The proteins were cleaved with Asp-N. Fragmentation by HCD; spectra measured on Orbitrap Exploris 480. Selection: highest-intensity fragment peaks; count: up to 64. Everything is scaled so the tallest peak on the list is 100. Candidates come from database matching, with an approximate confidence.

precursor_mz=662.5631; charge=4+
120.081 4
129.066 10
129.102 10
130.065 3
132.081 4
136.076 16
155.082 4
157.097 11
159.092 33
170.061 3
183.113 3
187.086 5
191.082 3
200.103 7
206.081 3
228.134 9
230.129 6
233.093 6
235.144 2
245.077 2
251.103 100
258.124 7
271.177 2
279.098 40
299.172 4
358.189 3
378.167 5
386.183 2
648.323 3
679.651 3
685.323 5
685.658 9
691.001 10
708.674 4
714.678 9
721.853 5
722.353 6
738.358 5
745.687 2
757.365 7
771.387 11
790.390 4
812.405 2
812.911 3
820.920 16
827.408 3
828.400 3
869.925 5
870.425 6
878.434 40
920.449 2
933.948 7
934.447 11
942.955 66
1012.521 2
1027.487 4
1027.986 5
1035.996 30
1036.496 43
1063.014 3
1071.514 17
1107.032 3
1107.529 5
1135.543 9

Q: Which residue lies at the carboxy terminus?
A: It is glutamate (E).

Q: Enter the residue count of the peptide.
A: A total of 23 residues.

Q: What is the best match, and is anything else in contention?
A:
- DYVGAAWEDVVRC[+57.0215]GGGKVRYFNE: near certain, 99%

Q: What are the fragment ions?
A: 251.103 = a2, 942.955 = y16 2+, 1036.496 = y17 2+ isotope, 878.434 = y15 2+, 279.098 = b2, 159.092 = imm(W), 1035.996 = y17 2+, 1071.514 = y18 2+, 136.076 = imm(Y), 820.920 = y14 2+, 771.387 = y13 2+, 934.447 = y16-NH3 2+, 157.097 = internal-VG, 691.001 = y17 3+, 129.066 = internal-GA, 129.102 = internal-VG-CO, 714.678 = y18 3+, 1135.543 = y20 2+, 228.134 = internal-VGA, 757.365 = y20 3+, 258.124 = internal-AW, 933.948 = y16-H2O 2+, 200.103 = internal-GAA, 870.425 = y15-NH3 2+ isotope, 230.129 = internal-AW-CO, 722.353 = y12 2+ isotope, 721.853 = y12 2+, 1107.529 = y19 2+ isotope, 1027.986 = y17-NH3 2+ isotope, 738.358 = y19 3+, 869.925 = y15-NH3 2+, 378.167 = b3, 120.081 = imm(F), 299.172 = internal-VGAA, 790.390 = y21 3+, 1027.487 = y17-NH3 2+, 827.408 = y6, 1107.032 = y19 2+, 812.911 = y14-NH3 2+ isotope, 812.405 = y14-NH3 2+, 386.183 = internal-GAAW, 245.077 = y2-NH3, 1012.521 = y8

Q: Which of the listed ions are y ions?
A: y6, y8, y12, y13, y14, y15, y16, y17, y18, y19, y20 and y21.

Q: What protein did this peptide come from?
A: Uncharacterized protein LOC113496765 (LOC113496765, A0A7E5VU75), residues 1145 to 1167 (other genes whose proteins hold it: 1).

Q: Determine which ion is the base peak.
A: That's a2 at m/z 251.103, in other words the first 2 residues (DY), charge 1+, minus CO.

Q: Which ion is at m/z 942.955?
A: What appears at m/z 942.955 is y16 2+, namely the last 16 residues (EDVVRCGGGKVRYFNE), charge 2+.